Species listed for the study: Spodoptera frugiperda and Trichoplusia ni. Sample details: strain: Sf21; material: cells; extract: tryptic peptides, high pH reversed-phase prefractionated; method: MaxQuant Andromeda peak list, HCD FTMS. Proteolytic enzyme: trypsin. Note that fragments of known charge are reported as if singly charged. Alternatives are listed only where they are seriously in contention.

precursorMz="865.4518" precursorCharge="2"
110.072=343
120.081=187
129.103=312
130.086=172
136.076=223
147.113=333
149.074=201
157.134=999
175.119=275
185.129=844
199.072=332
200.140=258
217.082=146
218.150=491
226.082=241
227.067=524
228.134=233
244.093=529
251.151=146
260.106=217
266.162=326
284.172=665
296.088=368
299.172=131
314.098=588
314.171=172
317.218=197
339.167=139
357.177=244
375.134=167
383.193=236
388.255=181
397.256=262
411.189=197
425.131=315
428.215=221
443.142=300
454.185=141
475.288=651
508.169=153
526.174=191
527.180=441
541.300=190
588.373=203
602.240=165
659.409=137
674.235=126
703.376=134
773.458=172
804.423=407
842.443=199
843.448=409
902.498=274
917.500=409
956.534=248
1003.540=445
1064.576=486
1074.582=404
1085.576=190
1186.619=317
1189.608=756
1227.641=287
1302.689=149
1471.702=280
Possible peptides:
- ALENLN(+0.98)ATENAISAVAK 99%
Molecular formula: C73H124N20O28; Calculated monoisotopic mass: 1728.8894 Da; Mass error: -0.2 ppm; Explained intensity: 42%; Protein's organism: Spodoptera frugiperda
Fragment assignments:
y1-H2O: 129.103
y1-NH3: 130.086
y1: 147.113
a2: 157.134
b2: 185.129
y2-H2O: 200.140
y2: 218.150
int NAI: 299.172
b3: 314.171
y3: 317.218
int LEN-H2O: 339.167
int LEN: 357.177
y4: 388.255
b4-NH3: 411.189
b4: 428.215
y5: 475.288
b5: 541.300
y6: 588.373
y7: 659.409
y8: 773.458
y9: 902.498
y10: 1003.540
y11: 1074.582
y12: 1189.608
y13: 1302.689